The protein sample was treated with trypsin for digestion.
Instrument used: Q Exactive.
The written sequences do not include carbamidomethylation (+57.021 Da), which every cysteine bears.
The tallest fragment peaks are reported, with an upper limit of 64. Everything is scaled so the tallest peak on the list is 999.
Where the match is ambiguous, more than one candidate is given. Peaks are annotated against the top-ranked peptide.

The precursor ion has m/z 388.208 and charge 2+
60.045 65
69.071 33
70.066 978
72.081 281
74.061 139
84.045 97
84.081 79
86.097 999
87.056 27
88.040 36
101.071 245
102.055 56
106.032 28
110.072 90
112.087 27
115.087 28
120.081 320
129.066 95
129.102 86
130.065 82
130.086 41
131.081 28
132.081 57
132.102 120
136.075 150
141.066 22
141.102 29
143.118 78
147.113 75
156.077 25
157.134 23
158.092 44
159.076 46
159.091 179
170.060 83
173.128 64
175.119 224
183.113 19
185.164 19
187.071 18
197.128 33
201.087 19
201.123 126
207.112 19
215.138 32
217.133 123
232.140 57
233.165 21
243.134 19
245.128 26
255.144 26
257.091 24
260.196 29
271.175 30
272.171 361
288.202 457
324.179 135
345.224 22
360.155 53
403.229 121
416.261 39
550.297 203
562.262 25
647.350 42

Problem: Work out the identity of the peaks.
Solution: 175.119 y1, 288.202 y2, 403.229 y3, 550.297 y4, 647.350 y5, 324.179 y5++, 129.066 b2, 158.092 y1-NH3, 271.175 y2-NH3, 101.071 a2, 217.133 internal PF-CO, 245.128 internal PF, 360.155 internal PFD, 70.066 imm. P, 86.097 imm. L/I, 88.040 imm. D, 112.087 imm. R-NH3, 120.081 imm. F

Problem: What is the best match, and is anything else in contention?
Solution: GAPFDLR (fairly high)